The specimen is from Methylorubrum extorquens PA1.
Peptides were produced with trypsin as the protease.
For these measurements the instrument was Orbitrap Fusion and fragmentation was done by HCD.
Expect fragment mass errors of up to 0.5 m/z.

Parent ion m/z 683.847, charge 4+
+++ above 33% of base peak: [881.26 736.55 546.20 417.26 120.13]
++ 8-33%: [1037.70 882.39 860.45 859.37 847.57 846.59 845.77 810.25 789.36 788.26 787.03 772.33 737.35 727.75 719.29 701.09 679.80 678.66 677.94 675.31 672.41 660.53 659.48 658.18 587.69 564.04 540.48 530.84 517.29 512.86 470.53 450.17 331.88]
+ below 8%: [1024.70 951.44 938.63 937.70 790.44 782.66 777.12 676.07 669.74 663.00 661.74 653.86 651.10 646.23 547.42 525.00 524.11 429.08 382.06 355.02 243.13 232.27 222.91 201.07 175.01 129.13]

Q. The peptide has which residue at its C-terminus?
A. Arginine, i.e. R.

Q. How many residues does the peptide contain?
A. 26 residues long.

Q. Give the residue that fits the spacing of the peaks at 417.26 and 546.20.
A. A residue mass of 129.04, that of glutamate (E), matches the observed gap of 128.94.

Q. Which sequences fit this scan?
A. GEDKVRPYASPEAAFAALAELEGQGR
Assignment confidence: secure, 99%

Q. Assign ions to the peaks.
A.
mz,ion
120.13,immonium F
175.01,y1
232.27,y2
417.26,y4
540.48,b15³⁺
546.20,y5
564.04,b16³⁺
587.69,b17³⁺
659.48,y6
660.53,y6 13C
701.09,b13²⁺
736.55,b14²⁺
788.26,y7
810.25,b15²⁺
845.77,b16²⁺
859.37,y8
860.45,y8 13C
881.26,b17²⁺
937.70,b18²⁺
1024.70,y20²⁺
1037.70,b20²⁺

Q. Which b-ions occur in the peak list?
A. b13, b14, b15, b16, b17, b18 and b20.

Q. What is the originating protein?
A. Putative aliphatic sulfonates-binding protein (TK0001_2368, A0A2N9AP82), residues 388 to 413 (shared; other genes: 2).

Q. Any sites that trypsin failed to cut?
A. The missed-cleavage count is 1, with no cut after K4.

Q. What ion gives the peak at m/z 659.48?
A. The ion y6 gives the peak at m/z 659.48; it corresponds to the last 6 residues (LEGQGR), charge 1+.